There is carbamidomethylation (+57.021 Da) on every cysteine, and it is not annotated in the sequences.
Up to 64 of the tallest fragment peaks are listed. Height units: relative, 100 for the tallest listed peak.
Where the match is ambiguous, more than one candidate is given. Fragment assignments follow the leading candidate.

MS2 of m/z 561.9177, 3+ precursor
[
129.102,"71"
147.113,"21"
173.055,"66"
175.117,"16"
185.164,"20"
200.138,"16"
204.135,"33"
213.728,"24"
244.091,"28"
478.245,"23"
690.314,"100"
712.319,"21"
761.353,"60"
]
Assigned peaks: 175.12: y1, 478.25: y4, 690.31: y6, 761.35: y7, 173.06: b2, 244.09: b3, 712.32: y13-NH3^2
Leading candidate: DGAQAVDEHAPDATMR (confidence 90%)
Modified residues: none
Molecular formula: C67H106N22O27S
Precursor error: -0.3 ppm
Matched intensity: 63%
Cleavages seen: 6 of 15
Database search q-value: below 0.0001
Neutral mass: 1682.731 Da
Order taken from the database: D1-G2, Q4-H9, P11-D12, A13-M15

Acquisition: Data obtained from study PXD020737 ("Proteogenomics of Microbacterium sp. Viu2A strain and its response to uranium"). The origin of the sample is Microbacterium sp. The sample: strain: Viu2A. Peptides were generated by digestion with trypsin. Data acquired on Q Exactive HF.